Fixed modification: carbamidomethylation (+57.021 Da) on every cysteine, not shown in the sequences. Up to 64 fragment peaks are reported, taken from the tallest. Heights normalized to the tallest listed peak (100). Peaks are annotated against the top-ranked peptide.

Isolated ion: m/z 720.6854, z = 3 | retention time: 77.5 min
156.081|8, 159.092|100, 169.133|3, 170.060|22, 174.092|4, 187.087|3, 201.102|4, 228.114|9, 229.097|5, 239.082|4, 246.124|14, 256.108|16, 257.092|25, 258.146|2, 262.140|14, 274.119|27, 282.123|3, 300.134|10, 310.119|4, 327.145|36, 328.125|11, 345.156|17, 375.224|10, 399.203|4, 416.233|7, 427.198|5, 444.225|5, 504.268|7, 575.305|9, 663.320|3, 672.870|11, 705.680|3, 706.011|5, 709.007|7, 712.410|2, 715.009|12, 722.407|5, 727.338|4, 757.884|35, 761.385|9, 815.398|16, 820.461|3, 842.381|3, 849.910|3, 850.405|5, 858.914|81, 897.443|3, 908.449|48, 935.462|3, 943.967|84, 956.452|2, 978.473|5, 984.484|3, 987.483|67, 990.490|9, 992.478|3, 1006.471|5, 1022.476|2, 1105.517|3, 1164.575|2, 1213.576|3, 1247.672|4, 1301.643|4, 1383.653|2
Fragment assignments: y2 +DK at 262.14, y3 +L at 375.22, y4 +E at 504.27, y5 +A at 575.31, y6 +W at 761.39, y8 +TQ at 990.49, y9 +D at 1105.52, y11 +PV at 1301.64, y13++ +GR at 757.88, y14++ +D at 815.40, y15++ +S at 858.91, y16++ +V at 908.45, y17++ +A at 943.97, y18++ +S at 987.48, b2 +WS at 274.12, b3 +A at 345.16, b4 +V at 444.23, b9 at 956.45, y15-H2O++ at 849.91, y15-NH3++ at 850.41, y17-NH3++ at 935.46, y18-H2O++ at 978.47, b2-H2O at 256.11, b3-H2O at 327.15, b8-NH3 at 842.38, a2 at 246.12, a4 at 416.23, p-NH3+++ at 715.01, int SAV at 258.15, int PVDTQW at 727.34, imm W at 159.09
Proposed sequence: WSAVSDGRPVDTQWAELDK
Chance of being right: 0.99
PTMs: none
Elemental formula: C95H142N26O32
Precursor error: +2.8 ppm
Intensity explained: 78%
Bond coverage: 15 of 18
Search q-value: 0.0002
Source protein: Lam-2 (WBGene00276112, A0A2A6CR85)
Residues: 535-553
Organism: Pristionchus pacificus
Residues the ladder does not order: G7-R8, T12-Q13, D18-K19

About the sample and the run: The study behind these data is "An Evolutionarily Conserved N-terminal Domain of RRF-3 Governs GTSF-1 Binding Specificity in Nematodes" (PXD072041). Species in the dataset: Caenorhabditis briggsae and Pristionchus pacificus. Experimental condition: material: whole animals (gravid adults); genotype: wild type; treatment: IgG control (rabbit IgG); time: adult; extract: immunoprecipitation. The peptides come from proteins digested with trypsin. The fragmentation method was HCD, and the measurements were made on Q Exactive Plus.